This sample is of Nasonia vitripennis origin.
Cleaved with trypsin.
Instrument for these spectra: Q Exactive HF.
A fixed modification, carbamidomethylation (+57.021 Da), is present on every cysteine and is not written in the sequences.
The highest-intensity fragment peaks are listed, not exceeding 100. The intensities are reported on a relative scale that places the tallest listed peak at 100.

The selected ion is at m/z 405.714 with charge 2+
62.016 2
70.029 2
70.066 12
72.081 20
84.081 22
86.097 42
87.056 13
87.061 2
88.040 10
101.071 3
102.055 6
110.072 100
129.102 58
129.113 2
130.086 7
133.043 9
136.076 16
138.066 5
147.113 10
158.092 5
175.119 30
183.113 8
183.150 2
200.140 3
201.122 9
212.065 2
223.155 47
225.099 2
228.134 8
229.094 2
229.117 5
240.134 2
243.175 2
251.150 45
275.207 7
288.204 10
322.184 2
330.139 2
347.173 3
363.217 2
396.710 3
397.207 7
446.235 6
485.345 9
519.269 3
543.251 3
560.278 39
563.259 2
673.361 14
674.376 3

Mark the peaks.
110.07,imm H
223.16,a2
251.15,b2
86.10,imm L/I
560.28,y5
175.12,y1
72.08,imm V
673.36,y6
87.06,imm N
88.04,imm D
228.13,int LN
446.24,y4
158.09,y1-NH3
543.25,y5-NH3
396.71,precursor-H2O++
200.14,int LN-CO
330.14,y3-NH3
129.11,imm R

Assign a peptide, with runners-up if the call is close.
HLNVGDR [99%]

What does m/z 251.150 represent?
m/z 251.150 is labelled b2, which refers to the first 2 residues (HL), charge 1+.

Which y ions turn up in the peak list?
y1, y4, y5 and y6.